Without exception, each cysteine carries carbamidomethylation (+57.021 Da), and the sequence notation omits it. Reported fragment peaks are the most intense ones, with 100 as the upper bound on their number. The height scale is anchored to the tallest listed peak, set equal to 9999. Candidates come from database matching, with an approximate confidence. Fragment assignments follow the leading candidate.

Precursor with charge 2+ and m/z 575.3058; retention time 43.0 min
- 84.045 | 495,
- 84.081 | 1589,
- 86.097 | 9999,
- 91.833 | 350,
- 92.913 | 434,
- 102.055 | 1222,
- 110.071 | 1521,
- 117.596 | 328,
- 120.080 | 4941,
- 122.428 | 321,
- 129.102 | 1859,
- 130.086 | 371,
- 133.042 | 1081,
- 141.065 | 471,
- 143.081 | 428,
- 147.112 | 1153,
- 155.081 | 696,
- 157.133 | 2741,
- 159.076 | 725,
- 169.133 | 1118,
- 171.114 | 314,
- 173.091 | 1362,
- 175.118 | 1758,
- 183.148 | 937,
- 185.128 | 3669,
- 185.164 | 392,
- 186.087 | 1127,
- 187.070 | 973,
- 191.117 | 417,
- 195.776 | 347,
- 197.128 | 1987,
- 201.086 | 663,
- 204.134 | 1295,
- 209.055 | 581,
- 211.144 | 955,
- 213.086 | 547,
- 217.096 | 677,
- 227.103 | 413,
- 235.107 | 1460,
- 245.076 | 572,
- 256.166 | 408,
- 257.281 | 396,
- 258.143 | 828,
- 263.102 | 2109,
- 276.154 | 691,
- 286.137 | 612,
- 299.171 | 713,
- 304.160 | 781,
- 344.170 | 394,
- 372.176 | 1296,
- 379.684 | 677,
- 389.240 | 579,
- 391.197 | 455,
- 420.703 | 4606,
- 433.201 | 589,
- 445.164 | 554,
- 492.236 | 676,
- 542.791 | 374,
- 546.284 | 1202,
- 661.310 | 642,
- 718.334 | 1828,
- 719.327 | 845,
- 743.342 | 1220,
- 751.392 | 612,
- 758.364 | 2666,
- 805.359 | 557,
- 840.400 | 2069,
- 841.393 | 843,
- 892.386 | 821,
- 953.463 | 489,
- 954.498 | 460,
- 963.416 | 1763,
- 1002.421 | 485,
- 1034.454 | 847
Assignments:
84.045 Imm-E-H2O
86.097 Imm-L/I
102.055 Imm-E
169.133 a2
175.118 y1
197.128 b2
304.160 y2
372.176 y6 2+
420.703 y7 2+
743.342 y6
840.400 y7
Assignment: VPLPPNMPER, probability 0.95
PTMs: none
Elemental formula: C51H84N14O14S
Bonds covered: 5 of 9
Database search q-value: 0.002
From protein: 2-dehydropantoate 2-reductase (NITMOv2_2466, A0A0K2GDD7)
Location: 232-241
Species: Nitrospira moscoviensis
Order taken from the database: V1-P2, P5-P8
Further peaks fit a co-eluting peptide: FDEPDLEER [z=2] - b2 263.102, y3 433.201, y4 546.284, y5 661.310, y6 758.364

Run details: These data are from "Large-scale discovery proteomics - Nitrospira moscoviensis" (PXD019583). The origin of the sample is Nitrospira moscoviensis. Proteins were cut into peptides with trypsin. Note that the instrument was Q Exactive.